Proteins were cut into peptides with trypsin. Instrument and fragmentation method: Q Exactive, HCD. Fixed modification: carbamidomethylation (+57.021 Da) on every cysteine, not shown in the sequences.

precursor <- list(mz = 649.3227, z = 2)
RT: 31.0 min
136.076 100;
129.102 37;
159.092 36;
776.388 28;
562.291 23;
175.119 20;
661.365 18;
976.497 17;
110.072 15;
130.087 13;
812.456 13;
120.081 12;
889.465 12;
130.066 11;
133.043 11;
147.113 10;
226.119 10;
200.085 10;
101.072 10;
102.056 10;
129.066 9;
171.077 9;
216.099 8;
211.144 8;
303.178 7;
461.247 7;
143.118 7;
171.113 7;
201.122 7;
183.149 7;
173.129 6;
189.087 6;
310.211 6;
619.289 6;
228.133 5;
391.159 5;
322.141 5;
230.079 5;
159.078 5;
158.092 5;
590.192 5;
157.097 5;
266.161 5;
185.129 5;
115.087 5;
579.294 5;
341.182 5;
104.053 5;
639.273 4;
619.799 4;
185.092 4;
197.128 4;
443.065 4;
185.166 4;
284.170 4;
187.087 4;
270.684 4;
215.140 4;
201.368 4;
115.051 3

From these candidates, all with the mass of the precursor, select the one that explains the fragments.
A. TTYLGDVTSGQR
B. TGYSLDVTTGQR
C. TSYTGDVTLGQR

Best fit: B
Matched ions (b and y): 2 for A, 10 for B and 3 for C.

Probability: 99%
Peak assignments: 101.072 immonium Q | 136.076 immonium Y | 158.092 y1-NH3 | 159.078 b2 | 175.119 y1 | 303.178 y2 | 322.141 b3 | 391.159 b4-H2O | 461.247 y4 | 562.291 y5 | 661.365 y6 | 776.388 y7 | 889.465 y8 | 976.497 y9